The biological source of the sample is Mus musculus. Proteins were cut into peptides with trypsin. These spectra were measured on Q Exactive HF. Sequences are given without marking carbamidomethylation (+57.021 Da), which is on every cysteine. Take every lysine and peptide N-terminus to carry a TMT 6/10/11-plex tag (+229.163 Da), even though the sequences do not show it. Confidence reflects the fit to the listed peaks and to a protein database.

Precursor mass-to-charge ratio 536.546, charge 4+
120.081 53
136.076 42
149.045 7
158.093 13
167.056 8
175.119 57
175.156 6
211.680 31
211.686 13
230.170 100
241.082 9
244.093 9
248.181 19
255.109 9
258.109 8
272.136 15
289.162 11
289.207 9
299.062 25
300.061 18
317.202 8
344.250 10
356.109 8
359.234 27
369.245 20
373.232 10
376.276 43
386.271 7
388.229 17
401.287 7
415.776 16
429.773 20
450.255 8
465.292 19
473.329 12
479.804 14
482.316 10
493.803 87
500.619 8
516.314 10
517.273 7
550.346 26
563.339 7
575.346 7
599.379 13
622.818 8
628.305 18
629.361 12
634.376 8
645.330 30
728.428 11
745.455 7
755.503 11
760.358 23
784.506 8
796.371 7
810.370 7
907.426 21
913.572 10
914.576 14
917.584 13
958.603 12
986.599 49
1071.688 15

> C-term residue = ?
R = arginine.

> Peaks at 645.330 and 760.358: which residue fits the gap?
The distance between the peaks is 115.028, which fits the residue mass of aspartate (D), 115.027.

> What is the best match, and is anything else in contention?
RPYVIAGLHFDQEVNR, 99%

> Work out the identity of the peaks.
- 175.12: y1
- 289.16: y2
- 388.23: y3
- 517.27: y4
- 645.33: y5
- 760.36: y6
- 907.43: y7
- 386.27: b1
- 745.46: b4
- 373.23: b4^2
- 429.77: b5^2
- 465.29: b6^2
- 986.60: b7
- 493.80: b7^2
- 550.35: b8^2
- 158.09: y1-NH3
- 272.14: y2-NH3
- 628.31: y5-NH3
- 629.36: b3-NH3
- 728.43: b4-NH3
- 958.60: a7
- 244.09: DQ internal
- 258.11: QE internal
- 120.08: immonium F
- 136.08: immonium Y
- 230.17: cleaved tag

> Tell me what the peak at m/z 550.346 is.
Peak m/z 550.346 -> b8^2: the first 8 residues (RPYVIAGL), charge 2+.